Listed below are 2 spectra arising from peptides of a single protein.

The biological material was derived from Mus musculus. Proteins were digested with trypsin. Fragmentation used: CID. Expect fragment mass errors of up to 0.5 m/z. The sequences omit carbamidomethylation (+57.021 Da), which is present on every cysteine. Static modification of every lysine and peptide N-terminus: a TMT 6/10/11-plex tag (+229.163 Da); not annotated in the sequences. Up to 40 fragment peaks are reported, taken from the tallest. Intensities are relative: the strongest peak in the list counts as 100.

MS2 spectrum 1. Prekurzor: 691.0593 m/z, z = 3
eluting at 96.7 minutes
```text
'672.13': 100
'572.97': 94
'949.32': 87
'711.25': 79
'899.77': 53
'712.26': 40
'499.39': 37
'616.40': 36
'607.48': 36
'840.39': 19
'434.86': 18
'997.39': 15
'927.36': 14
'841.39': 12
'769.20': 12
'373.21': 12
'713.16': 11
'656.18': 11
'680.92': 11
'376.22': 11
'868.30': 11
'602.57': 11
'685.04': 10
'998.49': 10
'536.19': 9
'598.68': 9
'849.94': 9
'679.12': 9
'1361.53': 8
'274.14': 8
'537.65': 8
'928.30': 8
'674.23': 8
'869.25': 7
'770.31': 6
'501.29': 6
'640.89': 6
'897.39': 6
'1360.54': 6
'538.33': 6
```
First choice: LSPEIVEFSEPLQVVR (99%)
Annotation: y2 = 274.14, y3 = 373.21, y4 = 501.29, y6 = 711.25, y8 = 927.36, y9 2+ = 537.65, y10 2+ = 602.57, b4 = 656.18, b5 = 769.20, b6 = 868.30, b7 = 997.39, b8 2+ = 572.97, b9 2+ = 616.40, b10 = 1360.54, b10 2+ = 680.92, b13 2+ = 849.94, b14 2+ = 899.77, b15 2+ = 949.32, b9-H2O 2+ = 607.48, b10-H2O 2+ or b10-NH3 2+ = 672.13, y7 or a6 = 840.39, prec-H2O 3+ = 685.04, y6 M+1 = 712.26, b5 M+1 = 770.31, b6 M+1 = 869.25, y8 M+1 = 928.30, b7 M+1 = 998.49

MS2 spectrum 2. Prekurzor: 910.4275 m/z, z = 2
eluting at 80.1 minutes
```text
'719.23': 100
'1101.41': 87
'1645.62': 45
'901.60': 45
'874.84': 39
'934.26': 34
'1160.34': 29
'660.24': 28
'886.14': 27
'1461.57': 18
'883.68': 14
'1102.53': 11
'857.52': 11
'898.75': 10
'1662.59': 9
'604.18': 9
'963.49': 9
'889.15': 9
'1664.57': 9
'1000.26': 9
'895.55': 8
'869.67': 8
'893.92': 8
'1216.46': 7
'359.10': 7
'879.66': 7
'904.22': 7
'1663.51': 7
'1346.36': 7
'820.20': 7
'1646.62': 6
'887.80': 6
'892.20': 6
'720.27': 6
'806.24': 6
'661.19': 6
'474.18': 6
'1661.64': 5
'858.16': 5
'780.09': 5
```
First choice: EGGMDSQPEWALDR (99%)
Annotation: y4 = 474.18, y5 = 660.24, y7 = 886.14, y9 = 1101.41, y10 = 1216.46, y13 = 1461.57, b1 = 359.10, b4 = 604.18, b5 = 719.23, b6 = 806.24, b7 = 934.26, b9 = 1160.34, b10 = 1346.36, b13 = 1645.62, prec-H2O 2+ = 901.60, y5 M+1 = 661.19, b5 M+1 = 720.27, y9 M+1 = 1102.53, b13 M+1 = 1646.62

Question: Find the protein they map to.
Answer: Transmembrane prolyl 4-hydroxylase (P4htm, Q8BG58).

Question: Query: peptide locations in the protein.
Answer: LSPEIVEFSEPLQVVR (304-319), EGGMDSQPEWALDR (481-494).

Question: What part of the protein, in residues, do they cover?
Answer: 30 of the 503 residues, or 6%.